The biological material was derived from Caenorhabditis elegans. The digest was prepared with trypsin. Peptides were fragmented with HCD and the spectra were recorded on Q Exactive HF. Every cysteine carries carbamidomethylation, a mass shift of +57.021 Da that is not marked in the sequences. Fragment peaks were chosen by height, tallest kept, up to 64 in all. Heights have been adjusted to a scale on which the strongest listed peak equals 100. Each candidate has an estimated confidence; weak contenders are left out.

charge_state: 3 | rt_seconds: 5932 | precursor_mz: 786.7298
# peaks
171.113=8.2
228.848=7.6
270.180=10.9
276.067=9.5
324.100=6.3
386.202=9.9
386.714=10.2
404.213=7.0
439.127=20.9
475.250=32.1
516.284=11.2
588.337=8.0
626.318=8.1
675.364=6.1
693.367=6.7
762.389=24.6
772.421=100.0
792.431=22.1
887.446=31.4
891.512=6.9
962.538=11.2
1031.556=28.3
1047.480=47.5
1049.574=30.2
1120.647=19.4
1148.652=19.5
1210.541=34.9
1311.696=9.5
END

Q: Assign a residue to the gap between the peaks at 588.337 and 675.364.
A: The residue matching the gap of 87.027 is serine (S), residue mass 87.032.

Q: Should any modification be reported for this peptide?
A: No, nothing to report.

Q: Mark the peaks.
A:
404.213 → y3
475.250 → y4
588.337 → y5
675.364 → y6
772.421 → y7
386.714 → y7²⁺
887.446 → y8
1047.480 → y9
1210.541 → y10
171.113 → b2
270.180 → b3
792.431 → b8
891.512 → b9
962.538 → b10
1049.574 → b11
1148.652 → b12
1311.696 → b13
386.202 → y3-H2O
1031.556 → b11-H2O
516.284 → b11-H2O²⁺
1120.647 → a12
276.067 → internal CD
324.100 → internal YC
439.127 → internal YCD
626.318 → internal PSLAQE

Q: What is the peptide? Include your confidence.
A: IGVPRPGDVASVYCDPSLAQEK (0.99)